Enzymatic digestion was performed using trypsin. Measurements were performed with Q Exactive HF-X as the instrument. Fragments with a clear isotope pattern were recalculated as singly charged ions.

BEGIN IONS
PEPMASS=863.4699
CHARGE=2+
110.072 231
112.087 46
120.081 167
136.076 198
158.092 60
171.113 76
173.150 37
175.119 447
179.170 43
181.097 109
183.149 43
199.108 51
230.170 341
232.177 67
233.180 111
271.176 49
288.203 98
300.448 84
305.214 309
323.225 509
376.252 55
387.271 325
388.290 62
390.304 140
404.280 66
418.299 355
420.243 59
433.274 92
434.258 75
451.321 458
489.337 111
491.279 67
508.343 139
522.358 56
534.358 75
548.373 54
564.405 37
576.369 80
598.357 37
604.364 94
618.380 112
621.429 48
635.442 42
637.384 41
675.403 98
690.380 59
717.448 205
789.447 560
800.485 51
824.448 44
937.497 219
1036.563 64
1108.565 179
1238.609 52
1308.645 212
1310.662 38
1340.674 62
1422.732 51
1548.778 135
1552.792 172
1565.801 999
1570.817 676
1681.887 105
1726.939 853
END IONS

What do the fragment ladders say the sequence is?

Given a precursor m/z of 863.4699 and a charge of 2+, the neutral mass equals 1724.925 Da.

Start at 19.018 (water plus a proton) and follow the y series from the C-terminus:
y1 175.119: +156.101 = R
y2 288.203: +113.084 = L/I
y3 387.271: +99.068 = V
y ion 690.380: +303.109 = a gap of unknown composition
y ion 789.447: +99.067 = V
y ion 1108.565: +319.118 = a gap of unknown composition
y ion 1308.645: +200.080 = a mass that would fit A + E
The whole peptide (MH+) lies 417.29 above the last y ion, matching L/I with the terminal +304.21

b series, read from the N-terminus, beginning at a proton (1.007):
b1 418.299: +417.292 = L/I with the terminal +304.21
b2 489.337: +71.038 = A
b3 618.380: +129.043 = E
b4 675.403: +57.023 = G
b6 937.497: +262.094 = a mass that would fit D + F, or M + M
b7 1036.563: +99.066 = V

Putting the steps together: (+304.21)-LAEG[gap 262.094]V[gap 303.109]VLR. This is not a full sequence. Read L as L or I.

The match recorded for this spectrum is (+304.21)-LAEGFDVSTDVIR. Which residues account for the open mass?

- FD: calculated 262.095, observed 262.094
- STD: calculated 303.107, observed 303.109
Its calculated mass is 1724.927 Da, and the precursor gives 1724.925.

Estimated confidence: 99%
Assigned peaks:
- 175.119: y1
- 288.203: y2
- 387.271: y3
- 690.380: y6
- 789.447: y7
- 1108.565: y10
- 1308.645: y12
- 418.299: b1
- 489.337: b2
- 618.380: b3
- 675.403: b4
- 937.497: b6
- 1036.563: b7
- 158.092: y1-NH3
- 271.176: y2-NH3
- 390.304: a1
- 112.087: immonium R-NH3
- 120.081: immonium F
- 305.214: cleaved tag